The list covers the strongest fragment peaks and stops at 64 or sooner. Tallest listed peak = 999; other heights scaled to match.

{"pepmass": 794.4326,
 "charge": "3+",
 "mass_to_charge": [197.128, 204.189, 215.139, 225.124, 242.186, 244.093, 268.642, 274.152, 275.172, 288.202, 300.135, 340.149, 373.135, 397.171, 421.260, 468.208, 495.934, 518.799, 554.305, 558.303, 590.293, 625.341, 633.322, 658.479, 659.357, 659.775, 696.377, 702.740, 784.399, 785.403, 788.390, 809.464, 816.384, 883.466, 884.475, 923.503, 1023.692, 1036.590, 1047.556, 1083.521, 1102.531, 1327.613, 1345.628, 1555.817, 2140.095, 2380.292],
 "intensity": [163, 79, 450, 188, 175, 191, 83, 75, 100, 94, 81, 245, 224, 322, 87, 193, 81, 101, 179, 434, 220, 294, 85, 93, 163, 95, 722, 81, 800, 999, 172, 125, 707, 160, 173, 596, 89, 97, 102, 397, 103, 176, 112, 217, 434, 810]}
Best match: LKEQDVIKDEFINIAAHELR
Probability correct: 0.99
Mods: none
Elemental formula: C106H173N29O33
Error: +0.4 ppm
Matched intensity: 29%
Protein match: histidine kinase (NVIE_001040, A0A060HFY7)
Species: Nitrososphaera viennensis
Order not shown by the fragments: L1-K2, E3-I7, K8-F11, H17-E18, L19-R20
Peaks accounted for: y2 (288.20) | y4 (554.31) | y5 (625.34) | y6 (696.38) | y7 (809.46) | y8 (923.50) | y9 (1036.59) | y9++ (518.80) | y13 (1555.82) | y18 (2140.10) | b2 (242.19) | b18++ (1047.56) | int EQD (373.14)

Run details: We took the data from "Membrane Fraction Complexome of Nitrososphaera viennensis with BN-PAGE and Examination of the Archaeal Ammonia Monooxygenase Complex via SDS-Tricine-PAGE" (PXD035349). The origin of the sample is Nitrososphaera viennensis EN76. The protease used was trypsin. These spectra were measured on Q Exactive HF. Where isotope peaks gave a fragment's charge, it was converted to its singly charged m/z.